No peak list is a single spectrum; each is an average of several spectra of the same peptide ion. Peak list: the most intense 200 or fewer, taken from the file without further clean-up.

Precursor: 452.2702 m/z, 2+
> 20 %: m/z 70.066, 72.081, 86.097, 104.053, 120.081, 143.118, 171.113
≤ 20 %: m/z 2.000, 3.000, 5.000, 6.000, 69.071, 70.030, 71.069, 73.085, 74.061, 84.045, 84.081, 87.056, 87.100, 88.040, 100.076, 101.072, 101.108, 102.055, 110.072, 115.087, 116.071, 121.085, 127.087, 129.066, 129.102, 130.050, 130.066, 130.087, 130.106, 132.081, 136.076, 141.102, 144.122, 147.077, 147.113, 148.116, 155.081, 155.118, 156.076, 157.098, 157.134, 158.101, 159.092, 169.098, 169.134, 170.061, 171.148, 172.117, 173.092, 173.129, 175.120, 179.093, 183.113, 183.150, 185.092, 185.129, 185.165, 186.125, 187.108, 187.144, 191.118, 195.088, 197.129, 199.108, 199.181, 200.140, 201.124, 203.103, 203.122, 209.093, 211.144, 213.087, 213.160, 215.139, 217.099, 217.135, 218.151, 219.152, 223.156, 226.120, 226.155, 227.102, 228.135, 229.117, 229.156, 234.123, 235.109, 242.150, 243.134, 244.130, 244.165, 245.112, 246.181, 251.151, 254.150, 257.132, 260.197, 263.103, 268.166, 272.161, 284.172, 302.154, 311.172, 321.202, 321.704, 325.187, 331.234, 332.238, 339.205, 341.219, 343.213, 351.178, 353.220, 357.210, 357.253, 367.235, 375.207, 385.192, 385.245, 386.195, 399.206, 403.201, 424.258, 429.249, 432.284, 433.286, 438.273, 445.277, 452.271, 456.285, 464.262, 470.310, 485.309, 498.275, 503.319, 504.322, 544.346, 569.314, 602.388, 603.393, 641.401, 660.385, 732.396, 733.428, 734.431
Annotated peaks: immonium V 72.081; immonium V M+1 73.085; immonium T 74.061; immonium K-NH3 84.081; immonium L/I 86.097; immonium L/I M+1 87.100; immonium K 101.108; immonium M 104.053; y1-H2O 129.102; y1-NH3 130.087; a2 143.118; a2 M+1 144.122; y1 147.113; y1 M+1 148.116; internal AT-H2O 155.081; internal LA-CO 157.134; b2 171.113; b2 M+1 172.117; internal AT 173.092; internal LA 185.129; internal TL-CO 187.144; internal TL-H2O 197.129; y2-H2O 200.140; y2-NH3 201.124; internal TL 215.139; y2 218.151; y2 M+1 219.152; internal VAT-H2O 254.150; internal VAT 272.161; b3 302.154; y3 331.234; y3 M+1 332.238; internal ATLA 357.210; internal VATL 385.245; internal MVAT 403.201; y4 432.284; y4 M+1 433.286; prec²⁺ 452.271; y5-H2O 485.309; y5 503.319; y5 M+1 504.322; y6 602.388; y6 M+1 603.393; y7 733.428; y7 M+1 734.431
Hits:
1. AVMVATLAK (0.99)
PTMs: none | Formula: C40H74N10O11S | Matched intensity: 61% | Backbone bonds with an ion: 7 of 8 | Order taken from the database: A1-V2

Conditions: Species of origin: Escherichia coli. Fragmentation | HCD.